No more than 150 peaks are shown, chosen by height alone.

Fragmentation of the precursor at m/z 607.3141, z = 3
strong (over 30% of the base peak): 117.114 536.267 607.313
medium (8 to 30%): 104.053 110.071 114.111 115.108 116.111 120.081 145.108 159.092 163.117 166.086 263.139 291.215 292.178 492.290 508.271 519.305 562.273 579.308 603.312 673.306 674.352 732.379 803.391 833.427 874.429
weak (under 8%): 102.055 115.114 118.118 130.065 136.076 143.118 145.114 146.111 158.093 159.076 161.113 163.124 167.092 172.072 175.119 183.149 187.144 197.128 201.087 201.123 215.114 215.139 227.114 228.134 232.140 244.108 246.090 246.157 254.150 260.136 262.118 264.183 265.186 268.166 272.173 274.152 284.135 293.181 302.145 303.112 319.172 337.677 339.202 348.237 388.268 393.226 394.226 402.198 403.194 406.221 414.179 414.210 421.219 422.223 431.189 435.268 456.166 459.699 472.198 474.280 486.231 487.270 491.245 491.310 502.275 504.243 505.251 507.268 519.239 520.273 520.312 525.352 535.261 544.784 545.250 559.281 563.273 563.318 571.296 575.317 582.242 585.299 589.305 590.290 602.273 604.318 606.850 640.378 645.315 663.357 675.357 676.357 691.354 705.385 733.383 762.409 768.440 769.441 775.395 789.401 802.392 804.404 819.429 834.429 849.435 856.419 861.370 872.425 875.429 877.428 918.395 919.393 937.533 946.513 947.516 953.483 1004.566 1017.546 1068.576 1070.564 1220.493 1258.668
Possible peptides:
* (itraq4)-EETVAEAITGLGWSGR - 0.99
Modifications: an iTRAQ 4-plex tag on the N-terminus
Chemical formula: C76[13C]3H126N21[15N]O27
Monoisotopic mass: 1818.9234 Da
Error: -1.6 ppm
Intensity explained: 52%
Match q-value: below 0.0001
Protein: Leucine-rich repeat and guanylate kinase domain-containing protein (Lrguk, Q9D5S7)
Neutral mass: 1818.920 Da
Fragment matches: 102.055 = immonium E; 114.111 = reporter ion; 115.108 = reporter ion; 115.114 = reporter ion; 116.111 = reporter ion; 117.114 = reporter ion; 118.118 = reporter ion iso1; 145.108 = tag ion; 146.111 = tag ion iso1; 158.093 = y1-NH3; 159.092 = immonium W; 175.119 = y1; 215.114 = y2-NH3; 228.134 = int. GLG; 232.140 = y2; 246.157 = a1; 274.152 = b1; 302.145 = y3-NH3; 319.172 = y3; 403.194 = b2; 486.231 = b3-H2O; 504.243 = b3; 545.250 = y5-NH3; 562.273 = y5; 563.273 = y5 iso1; 575.317 = a4; 585.299 = b4-H2O; 603.312 = b4; 604.318 = b4 iso1; 607.313 = precursor+++; 674.352 = b5; 675.357 = b5 iso1; 676.357 = b5 iso2; 732.379 = y7; 733.383 = y7 iso1; 775.395 = a6; 803.391 = b6; 833.427 = y8; 834.429 = y8 iso1; 856.419 = b7-H2O; 874.429 = b7; 875.429 = b7 iso1; 946.513 = y9; 947.516 = y9 iso1; 1017.546 = y10; 1258.668 = b11

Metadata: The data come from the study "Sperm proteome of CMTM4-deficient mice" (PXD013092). The sample is from Mus musculus. Sample conditions: material: sperm; itraq mix: Cmtm4 knockout and wild type. Peptides were generated by digestion with trypsin. Acquisition was done on Q Exactive.